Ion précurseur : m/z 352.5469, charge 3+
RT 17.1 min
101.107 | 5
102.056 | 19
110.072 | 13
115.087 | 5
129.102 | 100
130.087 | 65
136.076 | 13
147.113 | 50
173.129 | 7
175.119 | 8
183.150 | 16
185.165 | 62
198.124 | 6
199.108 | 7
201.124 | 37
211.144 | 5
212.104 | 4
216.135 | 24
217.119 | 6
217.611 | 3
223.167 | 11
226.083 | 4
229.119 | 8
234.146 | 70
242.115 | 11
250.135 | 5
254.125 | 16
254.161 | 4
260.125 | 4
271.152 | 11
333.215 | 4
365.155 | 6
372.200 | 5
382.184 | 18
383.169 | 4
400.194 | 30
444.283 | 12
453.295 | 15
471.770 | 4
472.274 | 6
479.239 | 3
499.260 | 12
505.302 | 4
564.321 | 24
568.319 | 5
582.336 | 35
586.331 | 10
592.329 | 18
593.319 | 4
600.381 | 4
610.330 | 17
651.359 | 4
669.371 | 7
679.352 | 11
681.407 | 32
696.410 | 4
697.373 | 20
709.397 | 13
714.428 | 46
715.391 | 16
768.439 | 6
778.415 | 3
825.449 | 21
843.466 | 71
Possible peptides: {"IVENRPISK": "very high"}
Backbone bonds with an ion: 8 of 8 | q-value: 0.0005 | Protein: Small ribosomal subunit protein uS17 (rpsQ, A0AA87TFT2)
Assigned peaks: 147.11 y1; 234.15 y2; 444.28 y4; 600.38 y5; 714.43 y6; 843.47 y7; 471.77 y8++; 709.40 b6; 129.10 y1-H2O; 130.09 y1-NH3; 216.14 y2-H2O; 217.12 y2-NH3; 696.41 y6-H2O; 825.45 y7-H2O; 185.17 a2; 681.41 a6; 173.13 IS-CO internal; 183.15 PI-CO internal; 201.12 IS internal; 211.14 PI internal; 229.12 VE internal; 254.16 RP internal; 271.15 NR internal; 382.18 ENR-H2O internal; 400.19 ENR internal; 499.26 VENR internal; 101.11 imm K; 102.06 imm E

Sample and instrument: The proteins were cleaved with trypsin. The instrument used was Q Exactive.